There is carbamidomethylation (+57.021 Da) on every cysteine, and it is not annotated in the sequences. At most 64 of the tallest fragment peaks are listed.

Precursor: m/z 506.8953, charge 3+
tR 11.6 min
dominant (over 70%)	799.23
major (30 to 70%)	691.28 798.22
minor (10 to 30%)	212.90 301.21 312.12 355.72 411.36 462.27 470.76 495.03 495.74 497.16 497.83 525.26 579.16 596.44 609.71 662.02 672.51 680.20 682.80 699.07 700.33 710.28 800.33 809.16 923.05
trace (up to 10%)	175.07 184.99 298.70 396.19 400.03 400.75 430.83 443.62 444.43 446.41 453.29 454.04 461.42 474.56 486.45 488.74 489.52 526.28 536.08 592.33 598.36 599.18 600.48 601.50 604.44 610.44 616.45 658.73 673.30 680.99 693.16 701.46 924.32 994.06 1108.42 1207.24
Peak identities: 175.07 [y(1)], 298.70 [y(5)++], 301.21 [b(2)], 312.12 [y(2)], 355.72 [y(6)++], 396.19 [b(6)-H2O++], 411.36 [y(7)-H2O++ or y(3)], 453.29 [b(7)-H2O++], 462.27 [b(7)++], 470.76 [y(8)++], 488.74 [b(8)-H2O++], 497.83 [b(8)++], 525.26 [y(4)], 526.28 [y(4) isotope], 579.16 [b(4)], 604.44 [b(10)++], 609.71 [y(10)++], 680.20 [b(5)], 682.80 [y(11)-NH3++ or y(11)-H2O++], 691.28 [y(11)++], 710.28 [y(6)], 809.16 [b(6)], 1108.42 [b(9)]
Call: HYYDTENANVHR, 0.99
Elemental formula: C65H91N21O22 | Bonds covered: 10 of 11 | Protein match: Cysteine desulfurase (Amuc_0193, B2UM88) | Protein's organism: Akkermansia muciniphila | Residues whose order the peaks leave open: Y3-D4

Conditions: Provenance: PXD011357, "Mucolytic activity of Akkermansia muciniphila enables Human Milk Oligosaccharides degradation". In terms of species, the sample is from Akkermansia muciniphila ATCC BAA-835. Conditions of this sample: strain: Muc T (ATCC BAA-835); material: cells; genotype: wild type; medium: basal medium with 0.5% purified mucin; time: 15 h. The peptides come from proteins digested with trypsin. The fragmentation method was CID, and the measurements were made on LTQ Orbitrap. MS2 resolution: low (0.5 m/z tolerance).